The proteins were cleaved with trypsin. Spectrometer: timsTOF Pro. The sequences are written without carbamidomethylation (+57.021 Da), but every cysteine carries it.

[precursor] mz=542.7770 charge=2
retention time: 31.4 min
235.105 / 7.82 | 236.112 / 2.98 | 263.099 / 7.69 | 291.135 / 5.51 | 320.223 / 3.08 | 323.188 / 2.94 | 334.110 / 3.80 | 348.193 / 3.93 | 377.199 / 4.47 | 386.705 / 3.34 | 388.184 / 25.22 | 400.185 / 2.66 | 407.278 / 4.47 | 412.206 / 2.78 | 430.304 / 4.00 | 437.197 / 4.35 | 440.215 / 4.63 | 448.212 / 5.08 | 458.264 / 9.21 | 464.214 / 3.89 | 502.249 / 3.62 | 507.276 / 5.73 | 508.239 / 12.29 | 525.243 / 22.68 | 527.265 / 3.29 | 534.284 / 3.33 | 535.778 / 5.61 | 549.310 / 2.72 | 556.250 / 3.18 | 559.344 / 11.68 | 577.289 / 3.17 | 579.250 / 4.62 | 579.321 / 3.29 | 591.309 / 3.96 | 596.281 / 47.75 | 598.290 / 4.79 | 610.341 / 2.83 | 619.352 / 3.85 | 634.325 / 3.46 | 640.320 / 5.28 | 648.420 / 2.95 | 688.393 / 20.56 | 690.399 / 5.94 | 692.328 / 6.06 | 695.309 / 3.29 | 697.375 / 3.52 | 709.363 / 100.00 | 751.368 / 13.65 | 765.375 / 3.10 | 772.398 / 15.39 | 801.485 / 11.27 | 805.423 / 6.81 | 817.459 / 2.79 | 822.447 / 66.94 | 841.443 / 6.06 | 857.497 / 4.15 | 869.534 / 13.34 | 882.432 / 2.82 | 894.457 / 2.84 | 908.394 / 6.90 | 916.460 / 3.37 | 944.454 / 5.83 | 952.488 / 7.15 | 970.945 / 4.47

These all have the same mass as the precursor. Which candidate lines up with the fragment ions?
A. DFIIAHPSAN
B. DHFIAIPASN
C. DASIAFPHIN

Answer: A

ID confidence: near certain, 99%
Ion assignments:
* 235.105 = a2
* 263.099 = b2
* 291.135 = y3
* 348.193 = a3
* 388.184 = y4
* 525.243 = y5
* 579.250 = y6-NH3
* 596.281 = y6
* 692.328 = y7-NH3
* 697.375 = b6
* 709.363 = y7
* 805.423 = y8-NH3
* 822.447 = y8
* 952.488 = b9